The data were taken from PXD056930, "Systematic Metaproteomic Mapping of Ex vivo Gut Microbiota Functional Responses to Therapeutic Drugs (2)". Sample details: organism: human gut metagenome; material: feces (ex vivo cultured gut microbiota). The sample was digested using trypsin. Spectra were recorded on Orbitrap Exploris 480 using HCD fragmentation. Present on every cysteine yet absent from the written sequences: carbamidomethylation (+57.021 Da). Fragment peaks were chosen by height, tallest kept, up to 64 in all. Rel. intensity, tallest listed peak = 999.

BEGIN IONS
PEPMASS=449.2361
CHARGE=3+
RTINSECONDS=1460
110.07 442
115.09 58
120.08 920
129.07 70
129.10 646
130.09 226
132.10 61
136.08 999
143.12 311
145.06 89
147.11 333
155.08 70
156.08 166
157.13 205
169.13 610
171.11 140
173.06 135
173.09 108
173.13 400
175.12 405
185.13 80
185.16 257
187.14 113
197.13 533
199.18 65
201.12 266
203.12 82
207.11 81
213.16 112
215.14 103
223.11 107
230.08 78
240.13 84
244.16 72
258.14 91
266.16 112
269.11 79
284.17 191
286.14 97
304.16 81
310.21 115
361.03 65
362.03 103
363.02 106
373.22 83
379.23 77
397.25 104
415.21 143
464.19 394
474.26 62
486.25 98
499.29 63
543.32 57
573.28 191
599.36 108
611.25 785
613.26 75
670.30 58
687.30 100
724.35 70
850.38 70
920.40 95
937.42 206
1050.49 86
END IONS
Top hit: VPVISYNSAMHK
Confidence: 0.99
Modifications: none
Theoretical neutral mass: 1344.6860 Da
Matched intensity: 42%
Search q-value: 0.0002
Order not fixed by the main ion series: V1-P2, Y6-N7
Interpreted peaks: imm(H) = 110.07, y1-H2O = 129.10, y1-NH3 = 130.09, imm(Y) = 136.08, y1 = 147.11, a2 = 169.13, b2 = 197.13, y2-H2O = 266.16, y2 = 284.17, int PVI = 310.21, y3 = 415.21, y4 = 486.25, y5 = 573.28, y6-NH3 = 670.30, y7 = 850.38, y8-NH3 = 920.40, y8 = 937.42, y9 = 1050.49